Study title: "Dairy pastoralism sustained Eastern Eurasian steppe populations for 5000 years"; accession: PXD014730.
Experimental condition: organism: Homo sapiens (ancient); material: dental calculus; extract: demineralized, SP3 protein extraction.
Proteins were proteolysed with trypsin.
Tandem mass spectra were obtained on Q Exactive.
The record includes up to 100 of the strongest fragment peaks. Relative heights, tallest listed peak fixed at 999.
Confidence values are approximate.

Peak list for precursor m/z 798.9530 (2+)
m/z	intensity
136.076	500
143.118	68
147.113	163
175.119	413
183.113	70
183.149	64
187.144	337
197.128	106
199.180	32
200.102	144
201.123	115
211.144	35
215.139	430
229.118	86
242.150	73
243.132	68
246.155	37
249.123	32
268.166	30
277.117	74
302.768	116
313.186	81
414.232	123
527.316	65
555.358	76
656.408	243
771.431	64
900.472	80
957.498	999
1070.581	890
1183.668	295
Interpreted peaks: 175.119 -> y1 +R; 246.155 -> y2 +A; 555.358 -> y5 +PLV; 656.408 -> y6 +T; 771.431 -> y7 +D; 900.472 -> y8 +E; 957.498 -> y9 +G; 1070.581 -> y10 +L; 1183.668 -> y11 +I; 215.139 -> b2 +TL; 414.232 -> b4 +AQ; 527.316 -> b5 +I; 197.128 -> b2-H2O; 268.166 -> b3-H2O; 187.144 -> a2; 183.149 -> int PL-CO; 200.102 -> int AQ; 211.144 -> int PL; 242.150 -> int QI; 313.186 -> int LAQ
Peptide: TLAQILGEDTPLVAR
Confidence: firm, 99%
Elemental formula: C70H121N19O23; Calculated monoisotopic mass: 1595.8883 Da; Bond coverage: 10 of 14; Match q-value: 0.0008; Residues whose order the peaks leave open: T1-L2, A3-Q4, P11-V13